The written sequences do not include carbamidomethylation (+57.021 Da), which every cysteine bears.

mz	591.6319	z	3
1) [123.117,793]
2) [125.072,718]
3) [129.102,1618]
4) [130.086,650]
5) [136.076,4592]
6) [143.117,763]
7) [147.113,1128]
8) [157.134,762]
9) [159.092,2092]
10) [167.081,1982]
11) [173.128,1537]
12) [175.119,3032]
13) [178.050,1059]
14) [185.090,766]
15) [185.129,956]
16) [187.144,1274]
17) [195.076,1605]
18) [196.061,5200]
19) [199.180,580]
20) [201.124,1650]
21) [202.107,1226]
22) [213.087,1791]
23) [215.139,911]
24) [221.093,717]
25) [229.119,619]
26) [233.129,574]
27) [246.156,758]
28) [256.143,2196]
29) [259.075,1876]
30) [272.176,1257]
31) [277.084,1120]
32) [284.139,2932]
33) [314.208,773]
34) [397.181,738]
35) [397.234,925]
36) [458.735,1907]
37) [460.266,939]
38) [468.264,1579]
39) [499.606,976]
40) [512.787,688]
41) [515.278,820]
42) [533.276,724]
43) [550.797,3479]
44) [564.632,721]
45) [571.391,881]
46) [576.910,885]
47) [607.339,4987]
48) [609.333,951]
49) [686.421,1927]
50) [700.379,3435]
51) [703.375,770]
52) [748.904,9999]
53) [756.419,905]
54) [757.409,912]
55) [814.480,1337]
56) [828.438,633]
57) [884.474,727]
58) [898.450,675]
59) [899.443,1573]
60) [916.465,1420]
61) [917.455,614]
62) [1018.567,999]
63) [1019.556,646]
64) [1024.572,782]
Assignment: EM(ox)PWLALPFPDRER
Match confidence: firm, 99%
Calculated mass: 1771.8716 Da
Error: +1.3 ppm
Matched intensity: 43%
Bond coverage: 8 of 13
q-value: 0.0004
Organism: Ectocarpus siliculosus
Observed mass: 1771.874 Da
Peak labels:
W immonium	159.09
y1	175.12
b2-CH4SO	213.09
b2-H2O	259.08
b2	277.08
y7++	458.74
y3	460.27
int PWLA	468.26
y12+++	499.61
y8++	515.28
y9++	550.80
y10++	607.34
y11++	700.38
y12++	748.90
y7-H2O	898.45
y7-NH3	899.44
y7	916.47

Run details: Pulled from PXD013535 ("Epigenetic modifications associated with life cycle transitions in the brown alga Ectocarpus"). Species sampled: Ectocarpus siliculosus. Recorded for this sample: strain: Ec32; material: histones from isolated nuclei; extract: acid-extracted histones, SDS-PAGE gel band, protease digest. Digestion enzyme: trypsin. Run on Q Exactive HF-X, fragmented with HCD.